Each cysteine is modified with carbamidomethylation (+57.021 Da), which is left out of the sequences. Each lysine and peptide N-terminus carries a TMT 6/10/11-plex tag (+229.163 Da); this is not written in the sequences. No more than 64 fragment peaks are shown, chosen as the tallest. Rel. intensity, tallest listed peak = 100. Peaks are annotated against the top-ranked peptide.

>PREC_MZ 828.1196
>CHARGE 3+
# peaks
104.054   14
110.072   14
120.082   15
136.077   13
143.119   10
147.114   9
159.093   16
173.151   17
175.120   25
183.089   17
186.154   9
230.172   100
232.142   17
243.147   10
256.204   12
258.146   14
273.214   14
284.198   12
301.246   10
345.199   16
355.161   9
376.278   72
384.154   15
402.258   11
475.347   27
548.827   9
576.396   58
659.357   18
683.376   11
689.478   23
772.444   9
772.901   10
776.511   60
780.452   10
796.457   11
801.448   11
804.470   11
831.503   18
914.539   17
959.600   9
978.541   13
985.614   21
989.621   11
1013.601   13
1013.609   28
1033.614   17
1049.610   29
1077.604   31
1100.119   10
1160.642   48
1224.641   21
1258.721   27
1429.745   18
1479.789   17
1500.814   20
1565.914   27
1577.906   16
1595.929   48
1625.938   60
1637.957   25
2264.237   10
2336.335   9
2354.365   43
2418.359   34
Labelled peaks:
y1 376.278
y2 475.347
y3 576.396
y4 689.478
y5 776.511
y7 989.621
y10 1258.721
b1 345.199
b3 831.503
b4 978.541
b5 1077.604
b6 1224.641
b4-CH4SO 914.539
b5-CH4SO 1013.609
b6-CH4SO 1160.642
b9-CH4SO 1429.745
a5 1049.610
int(PGDN) 384.154
imm(M) 104.054
tag ion 230.172
Possible identities:
* DKEM[+15.9949]VM[+15.9949]PGDNVSITVK, probability 0.99
Elemental formula: C98[13C]12H187N22[15N]3O34S2; Calculated monoisotopic mass: 2481.3427 Da; Precursor error: -2.3 ppm; Intensity explained: 47%; Cleavages seen: 11 of 15; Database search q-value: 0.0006; Source protein: Elongation factor Tu (tuf1, Q0K5Z9); Species: Cupriavidus necator; Residues the ladder does not order: K2-E3, P7-D9, N10-V11

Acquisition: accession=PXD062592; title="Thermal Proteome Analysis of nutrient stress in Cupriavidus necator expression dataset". Sample: Cupriavidus necator H16. Experimental condition: strain: H16; material: cells. Proteins were cut into peptides with trypsin. What were the spectra measured on? Q Exactive. Note that fragments of known charge are reported as if singly charged.